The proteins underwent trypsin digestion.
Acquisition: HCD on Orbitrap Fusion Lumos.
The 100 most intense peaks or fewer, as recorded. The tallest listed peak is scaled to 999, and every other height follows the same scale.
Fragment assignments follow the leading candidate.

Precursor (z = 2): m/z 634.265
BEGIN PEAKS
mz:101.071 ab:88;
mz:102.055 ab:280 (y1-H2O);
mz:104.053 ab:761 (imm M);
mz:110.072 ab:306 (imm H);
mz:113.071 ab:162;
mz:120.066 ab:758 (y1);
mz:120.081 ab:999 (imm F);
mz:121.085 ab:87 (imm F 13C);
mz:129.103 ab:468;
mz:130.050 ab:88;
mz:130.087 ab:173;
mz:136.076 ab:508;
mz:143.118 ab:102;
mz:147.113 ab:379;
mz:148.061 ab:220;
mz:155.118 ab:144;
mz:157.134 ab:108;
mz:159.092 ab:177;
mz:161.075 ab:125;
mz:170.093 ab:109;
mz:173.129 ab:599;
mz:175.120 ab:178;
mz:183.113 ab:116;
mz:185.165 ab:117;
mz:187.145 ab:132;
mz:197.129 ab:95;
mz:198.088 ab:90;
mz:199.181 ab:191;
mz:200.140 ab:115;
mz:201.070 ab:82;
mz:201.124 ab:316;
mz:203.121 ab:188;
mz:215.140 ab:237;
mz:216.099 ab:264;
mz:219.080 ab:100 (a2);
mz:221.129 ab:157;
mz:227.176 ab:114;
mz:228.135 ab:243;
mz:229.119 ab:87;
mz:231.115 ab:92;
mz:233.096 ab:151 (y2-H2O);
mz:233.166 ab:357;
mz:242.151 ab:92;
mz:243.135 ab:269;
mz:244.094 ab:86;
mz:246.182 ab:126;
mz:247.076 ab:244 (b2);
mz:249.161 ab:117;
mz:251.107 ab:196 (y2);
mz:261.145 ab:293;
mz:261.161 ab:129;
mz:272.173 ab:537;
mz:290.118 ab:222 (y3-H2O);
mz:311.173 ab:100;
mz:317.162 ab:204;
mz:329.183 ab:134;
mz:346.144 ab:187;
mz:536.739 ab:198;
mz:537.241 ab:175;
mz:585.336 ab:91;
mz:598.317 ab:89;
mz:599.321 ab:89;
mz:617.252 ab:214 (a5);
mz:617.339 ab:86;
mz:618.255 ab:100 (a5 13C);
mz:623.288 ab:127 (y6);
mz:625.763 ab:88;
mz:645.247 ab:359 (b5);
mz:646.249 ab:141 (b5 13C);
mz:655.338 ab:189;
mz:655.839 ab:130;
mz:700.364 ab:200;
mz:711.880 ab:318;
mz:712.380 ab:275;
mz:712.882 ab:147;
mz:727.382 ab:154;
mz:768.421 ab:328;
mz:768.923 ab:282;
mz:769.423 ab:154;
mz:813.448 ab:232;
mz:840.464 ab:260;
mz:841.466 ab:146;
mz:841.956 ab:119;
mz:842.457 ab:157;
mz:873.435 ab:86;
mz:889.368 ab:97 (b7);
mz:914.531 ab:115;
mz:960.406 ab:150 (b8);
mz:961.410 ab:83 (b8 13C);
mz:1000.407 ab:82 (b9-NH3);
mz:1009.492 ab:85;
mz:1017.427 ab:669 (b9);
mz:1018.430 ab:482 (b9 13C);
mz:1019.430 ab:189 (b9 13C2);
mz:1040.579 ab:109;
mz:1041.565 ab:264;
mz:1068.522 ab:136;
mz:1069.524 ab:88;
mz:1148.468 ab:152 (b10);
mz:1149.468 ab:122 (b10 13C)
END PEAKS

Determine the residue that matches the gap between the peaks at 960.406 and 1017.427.
The separation is 57.021, consistent with glycine (G) at residue mass 57.021.

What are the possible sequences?
MDFNHPFAGMT
Certainty: very strong

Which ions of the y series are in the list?
y1, y2 and y6.

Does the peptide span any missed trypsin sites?
No missed cleavages.

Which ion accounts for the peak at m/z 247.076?
m/z 247.076, ion b2, the first 2 residues (MD), charge 1+.

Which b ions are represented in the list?
b2, b5, b7, b8, b9 and b10.